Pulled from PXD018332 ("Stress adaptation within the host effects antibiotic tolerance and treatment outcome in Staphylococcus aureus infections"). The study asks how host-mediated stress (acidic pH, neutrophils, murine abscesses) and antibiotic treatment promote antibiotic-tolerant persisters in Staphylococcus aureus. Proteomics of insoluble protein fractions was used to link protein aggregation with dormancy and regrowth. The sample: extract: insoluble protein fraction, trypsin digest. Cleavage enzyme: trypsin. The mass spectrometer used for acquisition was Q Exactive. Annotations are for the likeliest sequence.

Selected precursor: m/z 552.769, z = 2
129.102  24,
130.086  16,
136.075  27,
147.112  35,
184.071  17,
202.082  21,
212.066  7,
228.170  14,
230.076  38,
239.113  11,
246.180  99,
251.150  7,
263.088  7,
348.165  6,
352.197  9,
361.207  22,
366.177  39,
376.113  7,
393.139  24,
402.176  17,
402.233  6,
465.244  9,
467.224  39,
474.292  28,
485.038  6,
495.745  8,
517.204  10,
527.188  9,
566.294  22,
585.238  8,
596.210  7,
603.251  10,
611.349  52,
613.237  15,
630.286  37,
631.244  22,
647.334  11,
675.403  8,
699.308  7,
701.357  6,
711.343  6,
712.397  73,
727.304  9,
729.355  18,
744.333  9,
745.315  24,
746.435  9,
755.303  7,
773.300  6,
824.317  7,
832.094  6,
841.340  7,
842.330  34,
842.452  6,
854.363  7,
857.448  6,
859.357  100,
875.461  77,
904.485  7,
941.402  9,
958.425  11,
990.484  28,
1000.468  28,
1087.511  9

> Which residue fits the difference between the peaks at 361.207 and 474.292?
Difference 113.085, in line with leucine or isoleucine (L/I) (residue mass 113.084).

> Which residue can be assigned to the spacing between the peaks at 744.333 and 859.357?
A residue mass of 115.027, that of aspartate (D), matches the observed gap of 115.024.

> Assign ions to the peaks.
y1 +K = 147.112; y2 +V = 246.180; y3 +D = 361.207; y4 +I = 474.292; y5 +H = 611.349; y6 +T = 712.397; y7 +Y = 875.461; y8 +D = 990.484; y8 2+ = 495.745; b2 +ND = 230.076; b3 +Y = 393.139; b5 +TH = 631.244; b6 +I = 744.333; b7 +D = 859.357; b8 +V = 958.425; y1-H2O = 129.102; y1-NH3 = 130.086; y2-H2O = 228.170; y7-H2O = 857.448; b2-H2O = 212.066; b3-NH3 = 376.113; b5-H2O = 613.237; b6-NH3 = 727.304; b7-H2O = 841.340; b7-NH3 = 842.330; b8-NH3 = 941.402; a2 = 202.082; a5 = 603.251; internal TH = 239.113; internal HI = 251.150; internal THI = 352.197; internal HID = 366.177; internal YTH = 402.176; internal HIDV = 465.244; internal THID = 467.224; internal DYTH = 517.204; immonium Y = 136.075

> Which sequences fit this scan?
NDYTHIDVK (99%)

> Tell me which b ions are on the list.
b2, b3, b5, b6, b7 and b8.